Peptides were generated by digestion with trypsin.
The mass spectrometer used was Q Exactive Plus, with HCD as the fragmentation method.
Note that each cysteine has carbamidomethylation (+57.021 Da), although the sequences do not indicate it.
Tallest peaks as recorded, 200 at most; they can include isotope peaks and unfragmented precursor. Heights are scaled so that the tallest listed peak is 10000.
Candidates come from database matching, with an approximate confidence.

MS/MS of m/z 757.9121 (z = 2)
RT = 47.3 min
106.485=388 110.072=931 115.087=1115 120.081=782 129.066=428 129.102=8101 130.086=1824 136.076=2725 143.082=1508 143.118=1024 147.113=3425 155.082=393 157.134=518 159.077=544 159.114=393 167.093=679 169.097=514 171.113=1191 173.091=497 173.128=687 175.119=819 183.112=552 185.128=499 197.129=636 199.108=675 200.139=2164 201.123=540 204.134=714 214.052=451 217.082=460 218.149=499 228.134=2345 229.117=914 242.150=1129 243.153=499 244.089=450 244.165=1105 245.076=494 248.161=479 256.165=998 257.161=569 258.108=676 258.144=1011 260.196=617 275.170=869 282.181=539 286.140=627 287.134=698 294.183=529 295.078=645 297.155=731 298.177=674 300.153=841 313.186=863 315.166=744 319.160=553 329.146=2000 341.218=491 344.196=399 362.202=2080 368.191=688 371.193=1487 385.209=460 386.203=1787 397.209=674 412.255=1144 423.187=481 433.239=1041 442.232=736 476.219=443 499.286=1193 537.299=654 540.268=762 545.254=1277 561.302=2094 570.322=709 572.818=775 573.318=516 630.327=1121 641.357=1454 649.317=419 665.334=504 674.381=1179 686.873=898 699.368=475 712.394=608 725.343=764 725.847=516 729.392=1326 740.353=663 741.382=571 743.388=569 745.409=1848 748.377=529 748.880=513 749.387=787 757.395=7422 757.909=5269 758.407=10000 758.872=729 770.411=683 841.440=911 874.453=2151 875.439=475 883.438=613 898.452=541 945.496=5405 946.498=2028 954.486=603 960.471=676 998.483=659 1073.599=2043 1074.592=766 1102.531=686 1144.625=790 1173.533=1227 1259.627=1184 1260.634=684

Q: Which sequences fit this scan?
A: AAIDAKAEALGAASQK, 99%

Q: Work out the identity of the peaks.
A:
115.087,a2
129.102,y1-H2O
130.086,y1-NH3
143.082,b2
147.113,y1
242.150,internal ALG
256.165,b3
257.161,y2-H2O
258.144,y2-NH3
275.170,y2
287.134,internal ASQ
300.153,internal AID
313.186,internal ALGA
315.166,internal DAK
344.196,y3-H2O
362.202,y3
371.193,b4
385.209,internal AEAL
386.203,internal DAKA
433.239,y4
442.232,b5
537.299,y11 2+
561.302,y6
570.322,b6
572.818,y12 2+
573.318,y12 2+ 13C
630.327,y13 2+
641.357,b7
674.381,y7
686.873,y14 2+
745.409,y8
749.387,prec-NH3 2+
757.909,prec 2+
770.411,b8
841.440,b9
874.453,y9
945.496,y10
946.498,y10 13C
1073.599,y11
1144.625,y12

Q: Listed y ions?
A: y1, y2, y3, y4, y6, y7, y8, y9, y10, y11, y12, y13 and y14.

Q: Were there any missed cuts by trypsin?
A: missed=1; after K6.